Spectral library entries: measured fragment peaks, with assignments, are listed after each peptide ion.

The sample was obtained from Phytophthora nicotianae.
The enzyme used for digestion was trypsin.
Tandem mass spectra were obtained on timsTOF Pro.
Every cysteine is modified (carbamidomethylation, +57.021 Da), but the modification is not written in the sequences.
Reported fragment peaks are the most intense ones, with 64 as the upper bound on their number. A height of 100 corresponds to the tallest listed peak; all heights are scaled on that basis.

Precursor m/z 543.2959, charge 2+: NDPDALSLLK
230.0850,1.9
341.1780,1.2
341.2630,1.2
358.2160,1.7
397.2110,1.3 <int. PDAL>
420.2740,1.6
432.2030,1.8
443.2160,1.5
460.3170,4.8 <y4>
501.2750,1.6
507.8060,1.8
513.1960,2.1 <b5>
521.9440,1.2
534.2750,1.3
562.3030,1.2
573.3990,6.2 <y5>
579.3130,1.5
589.2610,1.8
598.3290,1.6
600.2850,2.1
603.2920,1.5
618.3570,3.0
619.3050,1.4
621.1700,1.3
631.3450,6.0
644.4320,11.9 <y6>
667.3560,1.9
671.3530,1.3
673.3720,1.3
683.3800,7.3
710.4140,3.6
712.3980,1.3
717.4390,2.7
730.4110,2.3
746.3820,1.4
753.3820,5.8
757.3890,1.5
759.4650,20.8 <y7>
760.4590,2.3
769.4480,1.7
796.4400,3.6
804.4520,3.9
807.4260,1.4
824.4190,25.4
826.4140,1.8
843.4500,2.2
851.4020,2.0
856.5180,100.0 <y8>
856.6200,1.3
859.4560,3.4
861.4480,8.3
872.4690,1.3
874.5010,1.3
884.4320,1.6
910.4760,3.9
933.4540,1.9
936.4980,3.5
971.5430,13.4 <y9>
981.5340,5.1
992.5010,1.2
1008.4710,2.0
1068.5980,4.6
1084.6200,1.7
1087.6230,2.4
Confidence: near certain